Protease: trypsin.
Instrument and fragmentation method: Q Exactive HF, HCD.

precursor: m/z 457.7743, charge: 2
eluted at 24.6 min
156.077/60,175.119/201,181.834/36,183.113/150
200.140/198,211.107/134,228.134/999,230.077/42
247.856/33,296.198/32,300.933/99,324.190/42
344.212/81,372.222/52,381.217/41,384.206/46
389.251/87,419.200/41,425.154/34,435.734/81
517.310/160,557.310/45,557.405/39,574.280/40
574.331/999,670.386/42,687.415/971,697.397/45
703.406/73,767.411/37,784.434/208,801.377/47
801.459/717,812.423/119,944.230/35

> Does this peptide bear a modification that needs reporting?
Yes. Modification list: hydroxyisobutyrylation on K6.

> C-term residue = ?
Arginine (R).

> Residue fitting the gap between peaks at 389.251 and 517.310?
Delta = 128.059; match: glutamine (Q) (residue mass 128.059).

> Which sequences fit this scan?
INLGQK(hib)R
Chance of being right: 90%

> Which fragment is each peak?
- y(1), 175.119
- a(2), 200.140
- b(2)-NH3, 211.107
- b(2), 228.134
- b(3)-NH3, 324.190
- y(5)(2+), 344.212
- y(2)-NH3, 372.222
- b(4)-NH3, 381.217
- y(2), 389.251
- y(3), 517.310
- y(4)-NH3, 557.310
- y(4), 574.331
- y(5)-NH3, 670.386
- y(5), 687.415
- y(6)-NH3, 784.434
- y(6), 801.459

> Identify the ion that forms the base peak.
That peak, m/z 574.331, is y(4): the last 4 residues (GQKR), charge 1+.

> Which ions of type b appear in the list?
b2.